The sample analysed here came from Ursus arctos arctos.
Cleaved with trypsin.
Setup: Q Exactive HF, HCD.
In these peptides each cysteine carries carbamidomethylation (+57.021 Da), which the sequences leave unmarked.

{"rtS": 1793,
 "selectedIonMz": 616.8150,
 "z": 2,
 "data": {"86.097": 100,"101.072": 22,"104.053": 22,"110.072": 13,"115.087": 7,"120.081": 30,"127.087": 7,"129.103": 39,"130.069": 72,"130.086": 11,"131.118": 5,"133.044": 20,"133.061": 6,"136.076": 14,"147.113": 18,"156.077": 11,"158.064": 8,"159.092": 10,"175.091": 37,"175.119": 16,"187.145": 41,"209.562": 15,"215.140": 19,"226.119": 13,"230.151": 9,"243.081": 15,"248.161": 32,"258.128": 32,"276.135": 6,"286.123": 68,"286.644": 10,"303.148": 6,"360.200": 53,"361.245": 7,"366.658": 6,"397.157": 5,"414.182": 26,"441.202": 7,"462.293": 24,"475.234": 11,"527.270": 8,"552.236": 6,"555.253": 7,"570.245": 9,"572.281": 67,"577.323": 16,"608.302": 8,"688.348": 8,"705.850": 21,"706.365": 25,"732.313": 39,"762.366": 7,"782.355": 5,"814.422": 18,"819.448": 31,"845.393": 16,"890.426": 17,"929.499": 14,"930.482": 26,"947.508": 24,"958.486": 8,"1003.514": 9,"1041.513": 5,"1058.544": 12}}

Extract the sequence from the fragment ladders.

Neutral precursor mass: 1231.615 Da, from m/z 616.8150 at charge 2+.

Beginning at water plus a proton (19.018), read the y ions from the C-terminus:
y1 147.113: +128.095 = K
y2 248.161: +101.048 = T
y3 361.245: +113.084 = L/I
y4 462.293: +101.048 = T
y5 577.323: +115.030 = D
y6 706.365: +129.042 = E
y7 819.448: +113.083 = L/I
y8 947.508: +128.060 = Q
Last y ion to whole peptide (MH+): 285.11 = a gap (residues unknown)

Beginning at a proton (1.007), read the b ions from the N-terminus:
b1 158.064: +157.057 = M with the terminal +26.02
b2 286.123: +128.059 = Q
b3 414.182: +128.059 = Q
b4 527.270: +113.088 = L/I

The matching peptide is [+26.0157]-MQQLEDTLTK; 1231.612 Da is its calculated mass. Telling L from I takes more than these masses.

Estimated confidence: high, 90%
Peaks accounted for: 86.097 is Imm-L/I; 101.072 is Imm-Q; 104.053 is Imm-M; 129.103 is y1-18; 130.069 is a1; 130.086 is y1-17; 147.113 is y1; 158.064 is b1; 187.145 is int. TL-28; 215.140 is int. TL; 230.151 is y2-18; 248.161 is y2; 258.128 is a2; 286.123 is b2; 361.245 is y3; 397.157 is b3-17; 414.182 is b3; 462.293 is y4; 527.270 is b4; 577.323 is y5; 608.302 is precursor-17^2+; 688.348 is y6-18; 706.365 is y6; 819.448 is y7; 929.499 is y8-18; 930.482 is y8-17; 947.508 is y8; 1058.544 is y9-17